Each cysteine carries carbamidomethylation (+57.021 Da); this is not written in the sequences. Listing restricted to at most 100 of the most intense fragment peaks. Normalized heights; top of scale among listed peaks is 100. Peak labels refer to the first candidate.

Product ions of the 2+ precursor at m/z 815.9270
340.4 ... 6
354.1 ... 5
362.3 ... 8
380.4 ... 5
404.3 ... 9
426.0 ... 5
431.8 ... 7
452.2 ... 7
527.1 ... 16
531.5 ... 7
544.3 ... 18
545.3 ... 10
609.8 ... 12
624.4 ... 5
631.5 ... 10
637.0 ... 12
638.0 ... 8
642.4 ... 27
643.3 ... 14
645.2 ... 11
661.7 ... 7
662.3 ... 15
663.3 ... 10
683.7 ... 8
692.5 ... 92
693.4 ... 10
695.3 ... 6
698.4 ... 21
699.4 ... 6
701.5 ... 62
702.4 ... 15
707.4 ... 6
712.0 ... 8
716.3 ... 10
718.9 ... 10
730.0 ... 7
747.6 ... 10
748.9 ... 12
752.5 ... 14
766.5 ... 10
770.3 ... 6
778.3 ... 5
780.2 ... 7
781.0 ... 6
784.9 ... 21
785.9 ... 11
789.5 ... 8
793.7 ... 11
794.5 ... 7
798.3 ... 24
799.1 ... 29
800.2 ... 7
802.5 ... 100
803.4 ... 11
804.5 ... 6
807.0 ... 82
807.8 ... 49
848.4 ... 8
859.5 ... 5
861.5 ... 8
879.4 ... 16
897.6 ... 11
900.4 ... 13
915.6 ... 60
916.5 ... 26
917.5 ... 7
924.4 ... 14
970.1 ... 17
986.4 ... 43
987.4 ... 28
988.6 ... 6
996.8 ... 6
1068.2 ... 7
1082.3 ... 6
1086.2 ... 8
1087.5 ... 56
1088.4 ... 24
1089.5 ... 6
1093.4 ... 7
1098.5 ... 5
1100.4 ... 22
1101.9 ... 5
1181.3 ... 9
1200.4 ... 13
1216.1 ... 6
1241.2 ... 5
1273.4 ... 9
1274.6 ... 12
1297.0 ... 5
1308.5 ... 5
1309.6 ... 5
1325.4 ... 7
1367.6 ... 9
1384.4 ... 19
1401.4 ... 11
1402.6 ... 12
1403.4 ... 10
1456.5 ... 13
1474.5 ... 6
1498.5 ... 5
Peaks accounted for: {"642.4": "y(5)", "802.5": "y(6) +C", "915.6": "y(7) +I", "986.4": "y(8) +A", "1087.5": "y(9) +T", "701.5": "y(11)²⁺ +QW", "544.3": "b(4)", "716.3": "b(6) +TA", "624.4": "y(5)-H2O", "897.6": "y(7)-H2O", "692.5": "y(11)-H2O²⁺", "698.4": "b(6)-H2O", "807.0": "prec-H2O²⁺", "643.3": "y(5) 13C", "803.4": "y(6) 13C", "916.5": "y(7) 13C", "987.4": "y(8) 13C", "1088.4": "y(9) 13C"}
Sequences that fit:
  TQQWTAICPLKER (99%)
PTMs: only the fixed ones; Formula: C71H115N21O21S; Monoisotopic mass: 1629.8297 Da; Mass error: +6.0 ppm; Intensity explained: 46%; Backbone bonds with an ion: 6 of 12; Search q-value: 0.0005; Source protein: Gigaxonin (GAN, Q9H2C0); Species: Homo sapiens; Neutral mass: 1629.839 Da

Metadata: Material from Homo sapiens was analysed. Recorded for this sample: material: cultured cells; health: colorectal cancer; mixed cell lines: SW480 (non-metastatic) and SW620 (metastatic). The proteins had been digested by trypsin. Note that the instrument was LTQ Orbitrap Velos. Fragments were measured at unit resolution, so match them within 0.5 m/z.